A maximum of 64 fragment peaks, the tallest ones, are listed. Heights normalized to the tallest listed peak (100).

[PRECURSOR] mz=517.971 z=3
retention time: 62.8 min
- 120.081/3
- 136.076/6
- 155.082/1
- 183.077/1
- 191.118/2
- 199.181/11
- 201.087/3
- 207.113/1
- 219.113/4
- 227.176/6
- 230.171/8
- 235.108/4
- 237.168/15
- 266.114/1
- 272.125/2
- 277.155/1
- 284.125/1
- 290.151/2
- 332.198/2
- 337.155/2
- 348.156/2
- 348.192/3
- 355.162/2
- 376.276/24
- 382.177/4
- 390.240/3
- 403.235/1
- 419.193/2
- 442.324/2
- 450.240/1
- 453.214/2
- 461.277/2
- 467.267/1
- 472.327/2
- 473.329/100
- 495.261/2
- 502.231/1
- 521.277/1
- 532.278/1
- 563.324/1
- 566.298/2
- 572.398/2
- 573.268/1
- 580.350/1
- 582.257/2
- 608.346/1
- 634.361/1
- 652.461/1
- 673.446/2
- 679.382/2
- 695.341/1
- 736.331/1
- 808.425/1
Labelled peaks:
376.276 → y1
473.329 → y2
237.168 → y2 2+
572.398 → y3
673.446 → y4
227.176 → b2
390.240 → b3
461.277 → b4
608.346 → b5
679.382 → b6
808.425 → b7
199.181 → a2
580.350 → a5
183.077 → int. AE-H2O
191.118 → int. AF-CO
201.087 → int. AE
207.113 → int. YA-CO
219.113 → int. AF
235.108 → int. YA
272.125 → int. AEA
277.155 → int. LY
290.151 → int. AFA
348.156 → int. FAE
348.192 → int. LYA
382.177 → int. YAF
419.193 → int. AFAE
453.214 → int. YAFA
495.261 → int. LYAF
120.081 → immonium F
136.076 → immonium Y
230.171 → whole tag
Sequence: LLYAFAEATVPK[TMT6plex], probability 99%
Elemental formula: C72[13C]4H119N14[15N]O19
Theoretical neutral mass: 1550.8911 Da
Intensity explained: 88%
Cleavages seen: 10 of 11
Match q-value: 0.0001

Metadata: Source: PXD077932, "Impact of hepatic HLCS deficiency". The sample was obtained from Mus musculus. Proteolysis was carried out with trypsin. Fragmentation was carried out by HCD, with Orbitrap Fusion Lumos as the instrument.